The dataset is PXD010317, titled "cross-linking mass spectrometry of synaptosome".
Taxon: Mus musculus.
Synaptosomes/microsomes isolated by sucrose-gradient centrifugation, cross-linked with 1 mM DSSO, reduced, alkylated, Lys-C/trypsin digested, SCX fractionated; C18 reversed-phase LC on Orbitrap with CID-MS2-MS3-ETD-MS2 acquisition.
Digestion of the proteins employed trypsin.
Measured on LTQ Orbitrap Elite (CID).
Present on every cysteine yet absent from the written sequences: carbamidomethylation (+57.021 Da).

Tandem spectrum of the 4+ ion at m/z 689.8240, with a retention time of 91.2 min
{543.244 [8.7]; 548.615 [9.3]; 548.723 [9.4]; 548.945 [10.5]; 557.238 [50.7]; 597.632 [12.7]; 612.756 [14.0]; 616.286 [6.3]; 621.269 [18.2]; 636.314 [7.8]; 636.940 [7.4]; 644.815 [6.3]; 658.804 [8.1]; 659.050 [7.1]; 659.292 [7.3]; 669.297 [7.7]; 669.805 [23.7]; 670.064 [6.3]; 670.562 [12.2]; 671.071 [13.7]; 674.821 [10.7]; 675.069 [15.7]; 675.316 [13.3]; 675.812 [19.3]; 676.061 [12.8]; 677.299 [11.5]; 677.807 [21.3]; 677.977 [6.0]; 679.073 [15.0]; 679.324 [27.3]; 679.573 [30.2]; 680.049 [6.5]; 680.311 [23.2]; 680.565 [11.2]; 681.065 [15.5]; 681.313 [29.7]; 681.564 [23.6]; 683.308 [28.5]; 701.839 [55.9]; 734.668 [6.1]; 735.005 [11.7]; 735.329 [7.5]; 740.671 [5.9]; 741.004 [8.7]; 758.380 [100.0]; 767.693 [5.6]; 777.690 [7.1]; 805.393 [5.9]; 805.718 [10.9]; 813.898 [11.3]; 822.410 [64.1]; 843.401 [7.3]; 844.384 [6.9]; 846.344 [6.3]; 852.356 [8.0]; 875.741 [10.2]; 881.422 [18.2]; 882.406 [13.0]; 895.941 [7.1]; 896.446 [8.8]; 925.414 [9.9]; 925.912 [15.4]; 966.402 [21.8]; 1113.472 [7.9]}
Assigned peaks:
y12++: 758.380
y13++: 822.410
y11++: 701.839
b10++: 557.238
b6+: 680.311
b9+: 966.402
b12++: 677.807
y22+++: 881.422
b11++: 621.269
b11-NH3++: 612.756
y14+++: 597.632
y13-NH3++: 813.898
b10-NH3++: 548.723
y14++ iso1: 896.446
b8+: 852.356
b10+: 1113.472
b12-NH3++: 669.297
y21+++: 843.401
y14++: 895.941
y10++: 644.815
y20+++: 805.393
y19+++: 767.693
Rank 1: (carb)-ANNLHSGDNFQLNDSEIERQHFK
Match confidence: moderate, 80%